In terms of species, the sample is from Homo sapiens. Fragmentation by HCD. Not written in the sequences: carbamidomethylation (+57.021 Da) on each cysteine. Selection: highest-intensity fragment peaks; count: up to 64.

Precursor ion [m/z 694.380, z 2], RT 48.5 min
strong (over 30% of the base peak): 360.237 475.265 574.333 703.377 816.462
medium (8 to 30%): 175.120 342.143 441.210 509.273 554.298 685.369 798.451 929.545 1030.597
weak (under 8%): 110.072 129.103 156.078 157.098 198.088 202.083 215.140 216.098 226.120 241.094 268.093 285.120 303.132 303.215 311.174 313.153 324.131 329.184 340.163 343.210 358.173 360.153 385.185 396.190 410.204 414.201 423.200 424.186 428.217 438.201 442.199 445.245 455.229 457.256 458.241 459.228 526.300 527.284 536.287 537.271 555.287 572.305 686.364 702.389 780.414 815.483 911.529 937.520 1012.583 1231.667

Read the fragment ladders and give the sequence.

The precursor, m/z 694.380 with charge state 2+, has neutral mass 1386.745 Da.

y-ion series, C-terminus onward, starting at 19.018 (water plus a proton):
y1 175.120: +156.102 = R
y2 303.215: +128.095 = K
y3 360.237: +57.022 = G
y4 475.265: +115.028 = perhaps D
y5 574.333: +99.068 = V
y6 703.377: +129.044 = E
y7 816.462: +113.085 = L/I
y8 929.545: +113.083 = L/I
y9 1030.597: +101.052 = T
y11 1231.667: +201.070 = possibly N + S (order not shown)
The gap from the last y ion to the whole peptide (MH+) is 156.09, which corresponds to possibly R, or G + V (order not shown)

b series read N-terminus first; origin at a proton (1.007):
b? 157.098: +156.091 = possibly R, or G + V (order not shown)
b? 358.173: +201.075 = possibly N + S (order not shown)
b? 572.305: +214.132 = possibly L/I + T (order not shown)

Result: [156.091][201.075]TLLEV[115.028]GKR, incomplete where a mass is shown. I and L are not distinguished.

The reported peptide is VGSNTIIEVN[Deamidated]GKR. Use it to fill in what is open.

156.091 Da is VG, whose residues add up to 156.090.
201.075 Da is SN, whose residues add up to 201.075.
115.028 Da is N[Deamidated], whose residues add up to 115.027.
Calculated mass 1386.747 Da; observed 1386.745 Da.

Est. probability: 0.99
Ion assignments: a2 at 129.103, b2 at 157.098, y1 at 175.120, int(NT-H2O) at 198.088, int(SN) at 202.083, int(TI) at 215.140, int(NT) at 216.098, b3-H2O at 226.120, int(SNT-H2O) at 285.120, int(SNT) at 303.132, y2 at 303.215, int(NTI-H2O) at 311.174, int(NTI) at 329.184, b4-H2O at 340.163, y3-NH3 at 343.210, b4 at 358.173, int(GSNT) at 360.153, y3 at 360.237, b5-H2O at 441.210, b5-NH3 at 442.199, y4-H2O at 457.256, y4-NH3 at 458.241, y4 at 475.265, b6-H2O at 554.298, b6 at 572.305, y5 at 574.333, y6 at 703.377, y7-H2O at 798.451, y7 at 816.462, y8-H2O at 911.529, y8 at 929.545, y9-H2O at 1012.583, y9 at 1030.597, y11 at 1231.667